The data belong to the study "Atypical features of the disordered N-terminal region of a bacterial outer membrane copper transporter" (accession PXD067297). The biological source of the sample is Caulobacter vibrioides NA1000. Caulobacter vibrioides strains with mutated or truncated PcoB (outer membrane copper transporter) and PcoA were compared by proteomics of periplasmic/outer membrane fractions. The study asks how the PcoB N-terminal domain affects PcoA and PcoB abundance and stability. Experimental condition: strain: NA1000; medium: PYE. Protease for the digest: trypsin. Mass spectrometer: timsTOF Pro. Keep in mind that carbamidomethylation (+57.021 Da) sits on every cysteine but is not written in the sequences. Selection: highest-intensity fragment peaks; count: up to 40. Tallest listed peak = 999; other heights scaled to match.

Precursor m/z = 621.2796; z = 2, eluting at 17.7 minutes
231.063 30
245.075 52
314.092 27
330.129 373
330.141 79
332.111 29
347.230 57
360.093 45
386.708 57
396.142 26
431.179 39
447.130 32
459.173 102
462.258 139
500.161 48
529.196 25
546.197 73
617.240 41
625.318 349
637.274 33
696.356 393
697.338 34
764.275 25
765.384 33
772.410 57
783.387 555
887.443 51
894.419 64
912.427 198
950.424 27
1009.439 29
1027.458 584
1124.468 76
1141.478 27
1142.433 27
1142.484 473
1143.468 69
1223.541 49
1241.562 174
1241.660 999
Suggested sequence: VDDESAYDTVK
Posterior probability: 0.99
PTMs: none | Elemental formula: C52H80N12O23 | Calculated mass: 1240.5459 Da | Precursor mass error: -1.0 ppm | Backbone bonds with an ion: 8 of 10 | Protein match: TonB-dependent receptor (CCNA_03249, A0A0H3CBW4) | Position in protein: 633-643 | Species: Caulobacter vibrioides | Precursor neutral mass: 1240.545 Da | Specificity: one end was not made by the enzyme | Stretches of unproven order: T9-K11
Ion assignments: 231.063: internal-DD, 245.075: internal-DE, 330.129: b3, 332.111: internal-DES, 347.230: y3, 431.179: a4, 459.173: b4, 462.258: y4, 546.197: b5, 617.240: b6, 625.318: y5, 696.356: y6, 765.384: y7-H2O, 783.387: y7, 894.419: y8-H2O, 912.427: y8, 1009.439: y9-H2O, 1027.458: y9, 1124.468: y10-H2O, 1142.484: y10